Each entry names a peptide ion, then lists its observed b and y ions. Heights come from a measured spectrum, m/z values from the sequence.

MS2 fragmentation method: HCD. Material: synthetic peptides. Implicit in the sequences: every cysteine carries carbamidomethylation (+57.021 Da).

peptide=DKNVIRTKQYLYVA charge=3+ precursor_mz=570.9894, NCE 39
189.1234	100	y2
244.1292	96	b2
358.1721	50	b3
457.2405	27	b4
478.2878	19	b8^2+
493.2713	27	y8^2+
542.3171	46	b9^2+
570.3246	27	b5
623.8488	58	b10^2+
680.3908	35	b11^2+
726.4257	19	b6
761.9225	12	b12^2+
827.4734	12	b7
955.5684	15	b8
1083.6270	15	b9
1246.6902	8	b10

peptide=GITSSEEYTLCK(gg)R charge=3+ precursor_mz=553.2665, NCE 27
171.1128	38	b2
175.1190	11	y1
272.1605	12	b3
345.6894	6	y4^2+
396.2133	4	y5^2+
417.2568	16	y2
477.7449	6	y6^2+
542.2662	8	y7^2+
577.2875	74	y3
606.7875	8	y8^2+
650.3035	37	y9^2+
690.3716	55	y4
693.8195	32	y10^2+
744.3434	100	y11^2+
791.4193	72	y5
954.4825	53	y6
1083.5251	27	y7
1212.5677	7	y8
1299.5997	7	y9

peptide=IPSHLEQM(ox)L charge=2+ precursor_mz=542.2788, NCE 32
132.1019	29	y1
211.1441	14	b2
279.1373	44	y2
339.1845	5	b6^2+
403.2138	58	b7^2+
407.1959	5	y3
435.2350	48	b4
476.7315	20	b8^2+
485.7368	15	y8^2+
548.3191	19	b5
677.3617	43	b6
805.4203	100	b7
873.4135	12	y7
952.4557	33	b8
970.4662	49	y8

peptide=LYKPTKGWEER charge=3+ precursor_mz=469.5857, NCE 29
175.1190	6	y1
277.1547	6	b2
304.1616	12	y2
366.2262	1	b6^2+
402.7036	9	y6^2+
433.2041	8	y3
453.2274	8	y7^2+
501.7538	100	y8^2+
565.8013	61	y9^2+
603.3501	2	b5
619.2834	6	y4
647.3329	20	y10^2+
676.3049	27	y5
804.3999	11	y6
905.4476	9	y7
1002.5003	22	y8

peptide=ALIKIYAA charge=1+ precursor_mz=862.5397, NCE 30
185.1284	31	b2
298.2125	49	b3
426.3075	30	b4
539.3915	100	b5
565.3344	23	y5
678.4185	5	y6
702.4549	40	b6
773.4920	26	b7